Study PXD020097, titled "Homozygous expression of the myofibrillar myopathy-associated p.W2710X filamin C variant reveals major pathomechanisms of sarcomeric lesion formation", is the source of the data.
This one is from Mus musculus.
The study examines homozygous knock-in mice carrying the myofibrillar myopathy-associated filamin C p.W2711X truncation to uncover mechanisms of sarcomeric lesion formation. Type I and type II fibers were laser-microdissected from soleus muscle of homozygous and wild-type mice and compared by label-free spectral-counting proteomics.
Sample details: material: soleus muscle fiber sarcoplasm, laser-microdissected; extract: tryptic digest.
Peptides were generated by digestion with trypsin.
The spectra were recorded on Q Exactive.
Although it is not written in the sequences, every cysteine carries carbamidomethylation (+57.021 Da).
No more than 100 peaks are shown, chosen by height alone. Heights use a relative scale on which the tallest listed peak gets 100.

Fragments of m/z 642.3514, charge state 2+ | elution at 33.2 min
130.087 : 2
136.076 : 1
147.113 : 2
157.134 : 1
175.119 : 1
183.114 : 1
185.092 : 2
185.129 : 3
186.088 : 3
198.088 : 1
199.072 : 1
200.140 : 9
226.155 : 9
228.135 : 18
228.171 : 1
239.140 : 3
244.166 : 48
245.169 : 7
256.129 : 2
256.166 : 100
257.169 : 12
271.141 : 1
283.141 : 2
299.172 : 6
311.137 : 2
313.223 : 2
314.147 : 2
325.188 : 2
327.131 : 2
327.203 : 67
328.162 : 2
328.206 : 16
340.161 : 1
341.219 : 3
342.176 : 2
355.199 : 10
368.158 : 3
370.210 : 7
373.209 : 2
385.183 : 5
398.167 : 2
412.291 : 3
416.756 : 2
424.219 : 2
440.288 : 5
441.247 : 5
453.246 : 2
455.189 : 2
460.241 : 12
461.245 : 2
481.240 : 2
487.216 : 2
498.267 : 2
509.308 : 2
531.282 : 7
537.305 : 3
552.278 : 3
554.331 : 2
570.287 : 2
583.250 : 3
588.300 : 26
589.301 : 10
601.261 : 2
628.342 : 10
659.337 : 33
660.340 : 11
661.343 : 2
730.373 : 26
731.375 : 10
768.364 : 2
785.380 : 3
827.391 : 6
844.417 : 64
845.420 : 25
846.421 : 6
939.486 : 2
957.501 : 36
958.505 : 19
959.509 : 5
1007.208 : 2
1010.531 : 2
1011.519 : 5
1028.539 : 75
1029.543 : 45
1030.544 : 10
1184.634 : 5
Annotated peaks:
- 130.087: y1-NH3
- 147.113: y1
- 157.134: internal AI-CO
- 185.129: internal AI
- 186.088: internal NA
- 200.140: internal K[Formyl]A-CO
- 226.155: y2-H2O
- 228.135: internal K[Formyl]A
- 228.171: a2
- 239.140: b2-NH3
- 244.166: y2
- 245.169: y2 iso1
- 256.166: b2
- 257.169: b2 iso1
- 271.141: internal AAGA
- 299.172: internal AIN
- 314.147: internal NAAG
- 327.203: b3
- 328.206: b3 iso1
- 341.219: internal K[Formyl]AI
- 355.199: y3-H2O
- 370.210: internal AINA
- 373.209: y3
- 412.291: a4
- 440.288: b4
- 460.241: y4
- 461.245: y4 iso1
- 531.282: y5
- 537.305: b5-NH3
- 554.331: b5
- 570.287: y6-H2O
- 588.300: y6
- 589.301: y6 iso1
- 659.337: y7
- 660.340: y7 iso1
- 661.343: y7 iso2
- 730.373: y8
- 731.375: y8 iso1
- 827.391: y9-NH3
- 844.417: y9
- 845.420: y9 iso1
- 846.421: y9 iso2
- 939.486: y10-H2O
- 957.501: y10
- 958.505: y10 iso1
- 959.509: y10 iso2
- 1010.531: y11-H2O
- 1011.519: y11-NH3
- 1028.539: y11
- 1029.543: y11 iso1
- 1030.544: y11 iso2
- 1184.634: y12
Suggested sequence: VK[Formyl]AINAAGASEPK
Conf.: 0.90
Modified residues: formylation on K2; Chemical formula: C55H94N16O19; Precursor mass error: +0.1 ppm; Matched intensity: 91%; Bonds covered: 12 of 12; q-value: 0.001; Residues the ladder does not order: none